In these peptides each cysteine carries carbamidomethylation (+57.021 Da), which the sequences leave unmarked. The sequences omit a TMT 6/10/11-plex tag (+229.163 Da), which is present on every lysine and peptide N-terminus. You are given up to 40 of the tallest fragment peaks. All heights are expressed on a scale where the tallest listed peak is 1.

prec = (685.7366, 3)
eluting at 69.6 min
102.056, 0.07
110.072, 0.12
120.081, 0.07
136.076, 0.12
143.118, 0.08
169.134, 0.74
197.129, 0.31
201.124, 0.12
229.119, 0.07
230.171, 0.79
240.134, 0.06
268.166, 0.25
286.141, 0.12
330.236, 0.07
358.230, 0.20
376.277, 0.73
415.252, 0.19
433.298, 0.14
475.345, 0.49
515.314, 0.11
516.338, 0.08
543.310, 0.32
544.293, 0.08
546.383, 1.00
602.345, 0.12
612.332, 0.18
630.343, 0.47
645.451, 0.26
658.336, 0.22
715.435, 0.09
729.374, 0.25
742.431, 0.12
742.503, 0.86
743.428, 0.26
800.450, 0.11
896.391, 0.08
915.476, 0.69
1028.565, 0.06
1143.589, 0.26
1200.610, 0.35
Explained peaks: 169.134 is int. PV-CO; 197.129 is int. PV; 201.124 is int. SL; 229.119 is int. DL; 230.171 is tag ion; 268.166 is int. GIP; 286.141 is int. LGD; 330.236 is a(1); 358.230 is b(1); 376.277 is y(1); 415.252 is b(2); 475.345 is y(2); 515.314 is a(3); 543.310 is b(3); 546.383 is y(3); 602.345 is a(4); 612.332 is b(4)-H2O; 630.343 is b(4); 645.451 is y(4); 715.435 is a(5); 742.503 is y(5); 743.428 is b(5); 800.450 is b(6); 915.476 is b(7); 1028.565 is b(8); 1143.589 is b(9); 1200.610 is b(10)
Leading candidate: QGQSLGDLDGIPVAVK (secure, 99%)
PTMs: only the fixed ones | Calculated monoisotopic mass: 2054.1777 Da | Share of listed intensity explained: 86% | Bond coverage: 15 of 15 | Species: Mus musculus

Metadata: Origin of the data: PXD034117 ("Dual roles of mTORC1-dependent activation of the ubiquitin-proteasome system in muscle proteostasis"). The sample was sourced from Mus musculus. Sample details: material: skeletal muscle. Proteins were cut into peptides with trypsin. Spectra were acquired on Q Exactive HF.